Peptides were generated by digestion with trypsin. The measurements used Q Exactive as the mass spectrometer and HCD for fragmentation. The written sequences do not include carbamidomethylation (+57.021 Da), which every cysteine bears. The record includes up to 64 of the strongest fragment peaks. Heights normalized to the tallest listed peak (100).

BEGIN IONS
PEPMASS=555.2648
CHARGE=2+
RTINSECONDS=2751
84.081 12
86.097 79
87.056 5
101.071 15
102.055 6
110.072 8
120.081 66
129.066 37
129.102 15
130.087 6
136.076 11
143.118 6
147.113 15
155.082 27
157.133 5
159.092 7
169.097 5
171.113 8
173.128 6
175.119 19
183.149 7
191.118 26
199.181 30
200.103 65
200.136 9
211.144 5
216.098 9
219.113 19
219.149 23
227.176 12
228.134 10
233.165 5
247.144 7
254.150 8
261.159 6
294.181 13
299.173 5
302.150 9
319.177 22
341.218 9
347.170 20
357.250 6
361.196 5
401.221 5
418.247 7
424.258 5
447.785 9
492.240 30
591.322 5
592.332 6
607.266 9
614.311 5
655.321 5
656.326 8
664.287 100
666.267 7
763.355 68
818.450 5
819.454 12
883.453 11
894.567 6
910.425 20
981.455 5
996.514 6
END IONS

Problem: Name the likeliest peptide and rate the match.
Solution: {"GAAFVGDMWR": "99%"}

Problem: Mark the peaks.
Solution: y1 at 175.119, y2 at 361.196, y3 at 492.240, y4 at 607.266, y5 at 664.287, y6 at 763.355, y7 at 910.425, y8 at 981.455, b2 at 129.066, b3 at 200.103, b4 at 347.170, a2 at 101.071, a4 at 319.177, int AF-CO at 191.118, int AF at 219.113, int FV-CO at 219.149, int FV at 247.144, immonium F at 120.081, immonium W at 159.092

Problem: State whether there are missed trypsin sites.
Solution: No.

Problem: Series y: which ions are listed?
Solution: y1, y2, y3, y4, y5, y6, y7 and y8.